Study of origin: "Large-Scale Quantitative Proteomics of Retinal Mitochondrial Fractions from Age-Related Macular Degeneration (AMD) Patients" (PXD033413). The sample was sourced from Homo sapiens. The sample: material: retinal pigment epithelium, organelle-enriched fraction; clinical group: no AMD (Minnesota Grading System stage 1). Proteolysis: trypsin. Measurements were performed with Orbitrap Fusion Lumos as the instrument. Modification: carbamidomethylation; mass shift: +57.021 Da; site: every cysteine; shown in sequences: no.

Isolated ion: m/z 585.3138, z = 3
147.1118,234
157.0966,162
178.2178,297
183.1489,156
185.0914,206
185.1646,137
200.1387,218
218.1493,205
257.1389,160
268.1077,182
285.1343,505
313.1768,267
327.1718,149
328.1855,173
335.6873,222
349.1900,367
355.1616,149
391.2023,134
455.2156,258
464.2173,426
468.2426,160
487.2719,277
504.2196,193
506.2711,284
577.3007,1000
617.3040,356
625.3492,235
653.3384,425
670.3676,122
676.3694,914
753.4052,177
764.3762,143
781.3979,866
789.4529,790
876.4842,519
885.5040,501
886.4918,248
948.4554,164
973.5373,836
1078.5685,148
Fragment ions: 147.1118 y(1) +K | 218.1493 y(2) +A | 349.1900 y(3) +M | 464.2173 y(4) +D | 577.3007 y(5) +L | 676.3694 y(6) +V | 789.4529 y(7) +L | 876.4842 y(8) +S | 973.5373 y(9) +P | 487.2719 y(9) 2+ | 506.2711 b(5) | 653.3384 b(6) +F | 327.1718 b(6) 2+ | 781.3979 b(7) +Q | 391.2023 b(7) 2+ | 1078.5685 b(10) +PSL | 200.1387 y(2)-H2O | 764.3762 b(7)-NH3 | 948.4554 b(9)-NH3 | 625.3492 a(6) | 753.4052 a(7) | 157.0966 int(PS-CO) | 185.0914 int(PS) | 328.1855 int(VLD)
Peptide call: GPTHLFQPSLVLDMAK
ID confidence: very high
Other candidates: none
PTMs: none
Error: -2.1 ppm
Explained intensity: 70%
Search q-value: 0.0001
Protein: Retinol-binding protein 3 (RBP3, P10745)
Residues: 18-33
Species: Homo sapiens
Peptide ends: one end was not made by the enzyme